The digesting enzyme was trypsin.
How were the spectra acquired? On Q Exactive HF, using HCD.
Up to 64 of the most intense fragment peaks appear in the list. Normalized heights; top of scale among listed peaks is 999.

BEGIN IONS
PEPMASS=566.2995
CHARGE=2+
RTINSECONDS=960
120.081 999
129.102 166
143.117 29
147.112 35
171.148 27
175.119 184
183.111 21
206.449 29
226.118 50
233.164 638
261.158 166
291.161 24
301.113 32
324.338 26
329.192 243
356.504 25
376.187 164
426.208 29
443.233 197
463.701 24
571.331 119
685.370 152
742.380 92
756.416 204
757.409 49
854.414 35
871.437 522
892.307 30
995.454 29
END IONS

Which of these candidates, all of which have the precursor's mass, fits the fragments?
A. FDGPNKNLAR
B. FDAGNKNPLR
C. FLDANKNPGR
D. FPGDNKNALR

Option C. b and y ion matches: 1 for A, 1 for B, 9 for C and 1 for D.

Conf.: 0.99
Explained peaks: 175.119 y1, 329.192 y3, 443.233 y4, 571.331 y5, 685.370 y6, 756.416 y7, 871.437 y8, 261.158 b2, 376.187 b3, 426.208 y4-NH3, 854.414 y8-NH3, 233.164 a2, 301.113 int. DAN, 120.081 imm F